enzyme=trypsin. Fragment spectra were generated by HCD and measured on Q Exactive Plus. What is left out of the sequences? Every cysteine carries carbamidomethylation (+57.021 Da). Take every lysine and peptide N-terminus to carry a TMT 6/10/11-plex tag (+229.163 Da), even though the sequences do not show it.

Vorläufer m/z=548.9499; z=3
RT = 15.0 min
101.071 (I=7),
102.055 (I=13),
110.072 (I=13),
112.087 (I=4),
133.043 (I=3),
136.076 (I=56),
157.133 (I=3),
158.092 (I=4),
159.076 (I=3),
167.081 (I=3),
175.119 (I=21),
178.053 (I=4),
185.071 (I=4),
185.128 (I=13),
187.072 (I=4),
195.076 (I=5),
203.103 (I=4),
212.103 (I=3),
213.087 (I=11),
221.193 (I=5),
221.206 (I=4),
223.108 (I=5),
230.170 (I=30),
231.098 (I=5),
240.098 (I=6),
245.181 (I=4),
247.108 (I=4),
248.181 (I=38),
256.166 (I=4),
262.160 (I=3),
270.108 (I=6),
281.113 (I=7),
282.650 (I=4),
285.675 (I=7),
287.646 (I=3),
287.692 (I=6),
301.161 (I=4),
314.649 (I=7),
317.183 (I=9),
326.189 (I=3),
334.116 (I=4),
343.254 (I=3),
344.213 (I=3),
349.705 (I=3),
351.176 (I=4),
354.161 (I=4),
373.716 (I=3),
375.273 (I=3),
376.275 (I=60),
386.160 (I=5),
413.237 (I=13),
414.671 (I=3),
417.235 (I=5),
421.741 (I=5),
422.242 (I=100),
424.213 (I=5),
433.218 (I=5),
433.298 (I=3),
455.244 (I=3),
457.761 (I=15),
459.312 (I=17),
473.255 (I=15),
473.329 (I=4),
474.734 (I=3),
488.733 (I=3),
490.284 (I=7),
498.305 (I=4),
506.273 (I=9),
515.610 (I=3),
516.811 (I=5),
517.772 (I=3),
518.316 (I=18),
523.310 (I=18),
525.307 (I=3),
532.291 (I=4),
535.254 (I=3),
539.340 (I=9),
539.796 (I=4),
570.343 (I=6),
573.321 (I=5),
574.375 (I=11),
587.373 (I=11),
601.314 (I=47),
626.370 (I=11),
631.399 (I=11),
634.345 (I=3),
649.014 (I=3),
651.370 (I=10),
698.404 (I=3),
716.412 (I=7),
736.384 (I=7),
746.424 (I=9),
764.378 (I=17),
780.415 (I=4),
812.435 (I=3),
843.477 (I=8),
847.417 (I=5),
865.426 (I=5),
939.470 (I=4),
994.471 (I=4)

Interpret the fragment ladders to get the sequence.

Converting the precursor at m/z 548.9499 (3+) to neutral mass gives 1643.828 Da.

y ladder (C-terminus first), start = water + proton (19.018):
y1 376.275: +357.257 = K(+229.16)
y2 523.310: +147.035 = M(+15.99)
y3 651.370: +128.060 = Q
y4 780.415: +129.045 = E
Remainder from the last y ion to MH+: 864.42 = a gap, left open

Stepping through the b ions from the N-terminus, beginning from a proton (1.007):
b(n) 344.213: +343.206 = possibly N, or G + G, after taking off the terminal +229.16
b(n) 473.255: +129.042 = E
b(n) 601.314: +128.059 = Q
b(n) 764.378: +163.064 = Y
b(n) 865.426: +101.048 = T
b(n) 994.471: +129.045 = E
The gap from the last b ion to the whole peptide (MH+, less water) is 632.35, which corresponds to a gap, left open

The steps fix (343.206 Da)EQYTEQM[+15.9949]K, where a mass stands for residues that they leave open.

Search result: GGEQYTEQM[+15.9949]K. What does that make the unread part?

343.206 = [+229.1629]-GG (calculated 343.206)
Calculated mass 1643.823 Da; observed 1643.828 Da.

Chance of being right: 0.99
Identified fragments:
imm(Q): 101.071
imm(E): 102.055
imm(Y): 136.076
whole tag: 230.170
y2^2+: 262.160
y3^2+: 326.189
b2: 344.213
y1: 376.275
b3-18: 455.244
y2-64: 459.312
b3: 473.255
y2: 523.310
a4: 573.321
y3-64: 587.373
b4: 601.314
y3-17: 634.345
y3: 651.370
y4-64: 716.412
a5: 736.384
b5: 764.378
y4: 780.415
b6-18: 847.417
b6: 865.426
b7: 994.471